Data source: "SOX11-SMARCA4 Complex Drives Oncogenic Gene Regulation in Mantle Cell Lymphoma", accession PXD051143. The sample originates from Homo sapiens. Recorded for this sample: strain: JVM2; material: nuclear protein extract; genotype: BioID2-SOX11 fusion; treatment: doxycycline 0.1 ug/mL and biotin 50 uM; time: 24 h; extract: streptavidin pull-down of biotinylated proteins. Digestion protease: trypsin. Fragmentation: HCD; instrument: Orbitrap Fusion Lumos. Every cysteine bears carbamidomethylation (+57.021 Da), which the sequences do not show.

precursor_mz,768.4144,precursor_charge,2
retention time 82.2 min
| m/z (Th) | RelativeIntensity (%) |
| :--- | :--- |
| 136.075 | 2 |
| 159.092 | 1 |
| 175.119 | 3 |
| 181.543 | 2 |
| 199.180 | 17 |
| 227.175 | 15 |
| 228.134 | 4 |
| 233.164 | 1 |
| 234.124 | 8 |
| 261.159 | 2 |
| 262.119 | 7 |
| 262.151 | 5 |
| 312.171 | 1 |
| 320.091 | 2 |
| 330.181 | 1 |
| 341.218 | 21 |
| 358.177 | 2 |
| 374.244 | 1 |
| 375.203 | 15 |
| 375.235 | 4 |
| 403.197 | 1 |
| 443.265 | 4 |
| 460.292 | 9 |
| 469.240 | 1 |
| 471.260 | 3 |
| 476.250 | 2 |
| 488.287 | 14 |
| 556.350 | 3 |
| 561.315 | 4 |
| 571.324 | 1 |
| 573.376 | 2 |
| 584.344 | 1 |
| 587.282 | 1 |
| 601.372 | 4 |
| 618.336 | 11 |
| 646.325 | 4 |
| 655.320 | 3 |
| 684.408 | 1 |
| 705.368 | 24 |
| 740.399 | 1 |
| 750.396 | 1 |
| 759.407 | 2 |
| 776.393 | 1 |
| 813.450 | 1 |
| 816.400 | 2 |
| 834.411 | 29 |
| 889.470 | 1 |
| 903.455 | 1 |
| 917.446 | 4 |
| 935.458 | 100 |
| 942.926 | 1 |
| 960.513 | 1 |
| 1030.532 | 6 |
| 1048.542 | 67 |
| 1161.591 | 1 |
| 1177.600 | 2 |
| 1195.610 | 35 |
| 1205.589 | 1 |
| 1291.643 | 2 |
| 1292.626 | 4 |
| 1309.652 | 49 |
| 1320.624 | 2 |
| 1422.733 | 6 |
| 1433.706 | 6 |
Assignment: ILNFLTESGWISR
Confidence: 99%
Competing matches: n/a
PTMs: none | Chemical formula: C71H110N18O20 | Precursor error: -0.1 ppm | Backbone bonds with an ion: 12 of 12 | Protein match: Transcriptional adapter 2-beta (TADA2B, Q86TJ2) | Protein positions: 405-417 | Organism: Homo sapiens
Peaks accounted for: 175.12 is y(1), 262.15 is y(2), 375.24 is y(3), 561.32 is y(4), 618.34 is y(5), 705.37 is y(6), 834.41 is y(7), 935.46 is y(8), 1048.54 is y(9), 1195.61 is y(10), 1309.65 is y(11), 1422.73 is y(12), 227.18 is b(2), 341.22 is b(3), 488.29 is b(4), 601.37 is b(5), 1161.59 is b(10), 816.40 is y(7)-H2O, 917.45 is y(8)-H2O, 1030.53 is y(9)-H2O, 1177.60 is y(10)-H2O, 1291.64 is y(11)-H2O, 1292.63 is y(11)-NH3, 646.33 is y(11)-H2O++, 471.26 is b(4)-NH3, 584.34 is b(5)-NH3, 684.41 is b(6)-H2O, 813.45 is b(7)-H2O, 199.18 is a(2), 460.29 is a(4), 573.38 is a(5), 759.41 is parent-H2O++, 228.13 is int. LN, 233.16 is int. FL-CO, 234.12 is int. NF-CO, 261.16 is int. FL, 262.12 is int. NF, 375.20 is int. LNF, 476.25 is int. NFLT, 159.09 is W immonium